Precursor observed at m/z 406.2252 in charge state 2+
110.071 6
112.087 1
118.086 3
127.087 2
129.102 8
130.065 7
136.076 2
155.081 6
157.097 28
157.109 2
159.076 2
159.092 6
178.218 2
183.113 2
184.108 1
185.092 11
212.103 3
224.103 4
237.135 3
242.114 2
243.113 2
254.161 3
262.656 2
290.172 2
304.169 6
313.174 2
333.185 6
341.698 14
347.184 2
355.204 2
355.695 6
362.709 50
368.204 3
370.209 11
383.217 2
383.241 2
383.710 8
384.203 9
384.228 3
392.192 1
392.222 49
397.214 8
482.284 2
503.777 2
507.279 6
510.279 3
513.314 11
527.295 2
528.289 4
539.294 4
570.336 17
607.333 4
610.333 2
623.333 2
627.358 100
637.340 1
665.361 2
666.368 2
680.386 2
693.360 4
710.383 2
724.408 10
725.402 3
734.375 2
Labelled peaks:
m/z 112.087: immonium R-NH3
m/z 118.086: y1
m/z 127.087: PG-CO internal
m/z 155.081: PG internal
m/z 157.097: a2
m/z 185.092: b2
m/z 212.103: PGG internal
m/z 224.103: b3-H2O
m/z 242.114: b3
m/z 254.161: PR internal
m/z 362.709: y8++
m/z 368.204: GGPR internal
m/z 513.314: y5
m/z 570.336: y6
m/z 610.333: y7-NH3
m/z 627.358: y7
m/z 724.408: y8
Putative IDs:
- SPGGPRAAV	0.99
Modifications: none | Calculated monoisotopic mass: 810.4348 Da | Matched intensity: 53% | Backbone bonds with an ion: 5 of 8 | Measured neutral mass: 810.436 Da

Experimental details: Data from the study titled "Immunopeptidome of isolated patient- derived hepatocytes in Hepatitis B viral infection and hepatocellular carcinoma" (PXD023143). The specimen is from Homo sapiens. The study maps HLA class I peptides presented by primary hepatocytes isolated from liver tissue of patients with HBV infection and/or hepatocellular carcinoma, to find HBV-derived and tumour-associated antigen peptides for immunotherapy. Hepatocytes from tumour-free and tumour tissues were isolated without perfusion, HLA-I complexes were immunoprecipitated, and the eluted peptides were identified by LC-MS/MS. A protease was not used on the sample before the peptides were measured. Fragmentation: HCD; instrument: Orbitrap Fusion Lumos.